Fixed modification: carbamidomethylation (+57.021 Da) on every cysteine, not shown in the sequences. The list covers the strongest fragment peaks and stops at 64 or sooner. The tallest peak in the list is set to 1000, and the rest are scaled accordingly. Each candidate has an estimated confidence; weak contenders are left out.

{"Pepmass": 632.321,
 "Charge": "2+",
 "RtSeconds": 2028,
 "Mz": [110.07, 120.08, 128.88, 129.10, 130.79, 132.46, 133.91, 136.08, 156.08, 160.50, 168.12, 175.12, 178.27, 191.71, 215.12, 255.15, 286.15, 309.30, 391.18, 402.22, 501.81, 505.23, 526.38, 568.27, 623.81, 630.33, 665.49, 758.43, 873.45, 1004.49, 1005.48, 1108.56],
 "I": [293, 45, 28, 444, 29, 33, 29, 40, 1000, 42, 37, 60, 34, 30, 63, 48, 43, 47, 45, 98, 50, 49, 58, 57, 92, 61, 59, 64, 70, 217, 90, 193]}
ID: KMMDKVEFVH
Confidence: firm, 99%
Modifications: none | Elemental formula: C56H90N14O15S2 | Share of listed intensity explained: 64% | Backbone bonds with an ion: 8 of 9 | Protein: Serine--tRNA ligase, cytoplasmic (SARS1, P49591) | Residues: 415-424 | Residues whose order the peaks leave open: V6-E7
Annotation:
imm H: 110.07
imm F: 120.08
y1: 156.08
y2: 255.15
b3: 391.18
y3: 402.22
y9++: 568.27
prec-NH3++: 623.81
y5: 630.33
y6: 758.43
y7: 873.45
y8: 1004.49
b9: 1108.56

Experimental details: The sample is from Homo sapiens. The fragmentation method was HCD.